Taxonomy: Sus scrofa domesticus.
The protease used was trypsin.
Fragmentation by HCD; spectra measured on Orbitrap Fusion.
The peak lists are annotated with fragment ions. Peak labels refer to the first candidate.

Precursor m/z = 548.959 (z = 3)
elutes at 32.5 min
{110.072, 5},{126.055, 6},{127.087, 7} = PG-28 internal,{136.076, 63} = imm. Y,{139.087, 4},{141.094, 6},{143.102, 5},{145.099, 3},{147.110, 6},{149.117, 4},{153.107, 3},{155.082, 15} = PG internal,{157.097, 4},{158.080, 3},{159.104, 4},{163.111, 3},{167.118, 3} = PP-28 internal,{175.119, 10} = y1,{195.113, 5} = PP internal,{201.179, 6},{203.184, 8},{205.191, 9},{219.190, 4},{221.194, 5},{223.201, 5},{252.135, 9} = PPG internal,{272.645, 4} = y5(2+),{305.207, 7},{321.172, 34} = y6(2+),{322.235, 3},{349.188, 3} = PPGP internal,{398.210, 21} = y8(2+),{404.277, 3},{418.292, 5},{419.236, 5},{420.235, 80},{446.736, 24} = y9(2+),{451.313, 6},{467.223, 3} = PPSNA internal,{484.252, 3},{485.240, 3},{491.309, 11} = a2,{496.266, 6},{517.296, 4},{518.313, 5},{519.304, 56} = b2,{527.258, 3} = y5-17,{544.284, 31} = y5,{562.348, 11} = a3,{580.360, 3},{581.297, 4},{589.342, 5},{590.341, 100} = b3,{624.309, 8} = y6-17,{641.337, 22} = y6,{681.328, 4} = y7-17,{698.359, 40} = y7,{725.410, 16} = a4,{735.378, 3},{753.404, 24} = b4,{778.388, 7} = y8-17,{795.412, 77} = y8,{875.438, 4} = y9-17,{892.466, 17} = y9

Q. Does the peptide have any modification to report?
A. Yes, this peptide carries an iTRAQ 8-plex tag on the N-terminus.

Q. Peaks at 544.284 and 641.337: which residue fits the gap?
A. With a residue mass of 97.053, proline (P) matches the gap of 97.053.

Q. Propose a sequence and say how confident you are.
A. (+304.21)-DVAYPPGPPSNAR
Probability correct: 0.99